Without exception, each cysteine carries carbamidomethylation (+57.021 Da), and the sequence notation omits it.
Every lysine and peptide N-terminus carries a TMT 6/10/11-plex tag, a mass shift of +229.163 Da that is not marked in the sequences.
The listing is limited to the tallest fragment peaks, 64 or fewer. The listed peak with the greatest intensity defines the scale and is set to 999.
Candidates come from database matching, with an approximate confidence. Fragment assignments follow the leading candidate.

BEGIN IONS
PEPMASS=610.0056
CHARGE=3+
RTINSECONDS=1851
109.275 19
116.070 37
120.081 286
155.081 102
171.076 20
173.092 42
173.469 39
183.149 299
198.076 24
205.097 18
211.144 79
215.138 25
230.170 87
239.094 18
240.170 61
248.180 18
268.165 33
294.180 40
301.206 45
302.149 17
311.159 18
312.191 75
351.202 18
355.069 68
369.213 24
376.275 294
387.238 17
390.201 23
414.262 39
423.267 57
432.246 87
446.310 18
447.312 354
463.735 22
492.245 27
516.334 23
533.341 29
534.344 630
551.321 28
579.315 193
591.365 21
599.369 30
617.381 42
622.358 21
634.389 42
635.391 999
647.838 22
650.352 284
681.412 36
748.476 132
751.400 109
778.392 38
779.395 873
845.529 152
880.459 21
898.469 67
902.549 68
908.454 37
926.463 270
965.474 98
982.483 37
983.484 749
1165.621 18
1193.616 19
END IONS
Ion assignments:
- immonium F, 120.081
- GP internal, 155.081
- PI-CO internal, 183.149
- FG internal, 205.097
- PI internal, 211.144
- IT internal, 215.138
- intact tag, 230.170
- GPI internal, 268.165
- PIT-H2O internal, 294.180
- b(1), 301.206
- FGP internal, 302.149
- PIT internal, 312.191
- GPIT internal, 369.213
- y(1), 376.275
- y(6)-H2O++, 414.262
- y(6)++, 423.267
- b(2), 432.246
- y(2), 447.312
- y(3)-H2O, 516.334
- y(3), 534.344
- a(3), 551.321
- b(3), 579.315
- y(4)-H2O, 617.381
- a(4), 622.358
- y(4), 635.391
- b(4), 650.352
- y(5), 748.476
- a(5), 751.400
- b(5), 779.395
- y(6), 845.529
- a(6), 898.469
- y(7), 902.549
- b(6)-H2O, 908.454
- b(6), 926.463
- b(7)-H2O, 965.474
- b(7), 983.484
- a(9), 1165.621
- b(9), 1193.616
Best candidate: AMFAEFGPITSAK - 0.99
Matched intensity: 90%
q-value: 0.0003
Protein: Polyadenylate-binding protein (CTHT_0042990, G0SAP2)
Location: 370-382
Taxon: Chaetomium thermophilum

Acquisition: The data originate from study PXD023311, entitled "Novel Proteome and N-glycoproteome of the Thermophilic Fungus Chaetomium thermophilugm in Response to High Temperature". The material is from Thermochaetoides thermophila. Sample details: strain: CGMCC 3.17990; material: mycelium; medium: CCM medium; time: 3 days growth; temperature: 30, 50 and 55 °C mixed in one TMT set; fraction: 18. The sample was digested using trypsin. Fragmentation: HCD; instrument: Q Exactive Plus.